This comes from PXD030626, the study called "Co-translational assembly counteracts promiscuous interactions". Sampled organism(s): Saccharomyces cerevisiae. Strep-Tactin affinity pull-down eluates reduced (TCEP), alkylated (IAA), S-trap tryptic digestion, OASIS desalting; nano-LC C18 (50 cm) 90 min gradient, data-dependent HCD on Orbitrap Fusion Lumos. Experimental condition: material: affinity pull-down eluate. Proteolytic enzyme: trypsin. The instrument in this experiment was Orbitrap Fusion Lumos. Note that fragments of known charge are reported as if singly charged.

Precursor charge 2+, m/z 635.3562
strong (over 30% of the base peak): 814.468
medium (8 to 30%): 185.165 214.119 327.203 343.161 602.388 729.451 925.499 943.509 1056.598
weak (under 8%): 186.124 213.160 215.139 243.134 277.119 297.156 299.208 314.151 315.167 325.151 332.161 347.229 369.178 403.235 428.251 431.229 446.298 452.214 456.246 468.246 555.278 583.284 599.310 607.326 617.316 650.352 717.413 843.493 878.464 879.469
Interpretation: GGVLEPDGVVSIK (very high)
Molecular formula: C56H96N14O19
Theoretical neutral mass: 1268.6976 Da
Backbone bonds with an ion: 7 of 12
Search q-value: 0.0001
Source protein: Acetyl-CoA carboxylase, mitochondrial (HFA1, P32874)
Residues: 2068-2080
Taxon: Saccharomyces cerevisiae
Observed mass: 1268.698 Da
Order not shown by the fragments: G1-V3, G8-V9, S11-K13
Peak identities: {"185.165": "int VL-CO", "186.124": "a3", "213.160": "int VL", "214.119": "b3", "215.139": "int LE-CO", "243.134": "int LE", "299.208": "a4", "327.203": "b4", "347.229": "y3", "369.178": "int PDGV", "428.251": "a5", "446.298": "y4", "456.246": "b5", "468.246": "int PDGVV", "555.278": "int PDGVVS", "602.388": "y6", "717.413": "y7", "814.468": "y8", "925.499": "y9-H2O", "943.509": "y9", "1056.598": "y10"}